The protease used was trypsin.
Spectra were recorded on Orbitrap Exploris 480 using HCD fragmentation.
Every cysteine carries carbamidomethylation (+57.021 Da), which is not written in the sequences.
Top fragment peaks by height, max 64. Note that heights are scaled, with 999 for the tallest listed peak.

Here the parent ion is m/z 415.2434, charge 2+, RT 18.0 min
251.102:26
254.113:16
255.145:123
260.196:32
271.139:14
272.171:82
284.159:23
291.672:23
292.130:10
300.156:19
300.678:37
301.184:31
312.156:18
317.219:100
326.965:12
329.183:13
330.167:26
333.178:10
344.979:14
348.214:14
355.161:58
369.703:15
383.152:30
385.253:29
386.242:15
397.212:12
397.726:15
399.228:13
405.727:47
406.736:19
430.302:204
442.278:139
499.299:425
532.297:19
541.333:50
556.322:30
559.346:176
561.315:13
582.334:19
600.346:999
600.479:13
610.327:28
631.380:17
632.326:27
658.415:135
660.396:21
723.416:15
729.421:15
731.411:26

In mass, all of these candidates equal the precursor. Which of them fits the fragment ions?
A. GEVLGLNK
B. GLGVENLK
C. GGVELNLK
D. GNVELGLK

Answer D: GNVELGLK. Match counts for b and y ions: 1 for A, 1 for B, 1 for C and 6 for D.

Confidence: 0.99
Fragment matches:
mz,ion
430.302,y(4)
559.346,y(5)
658.415,y(6)
317.219,y(3)
541.333,y(5)-18
260.196,y(2)
383.152,b(4)-17
300.156,internal ELG
254.113,b(3)-17
271.139,b(3)
Another precursor seems to contribute: DITGGLPR [z=2] - y(2) 272.171, b(3) 330.167, y(3) 385.253, y(4) 442.278, y(5) 499.299, y(6) 600.346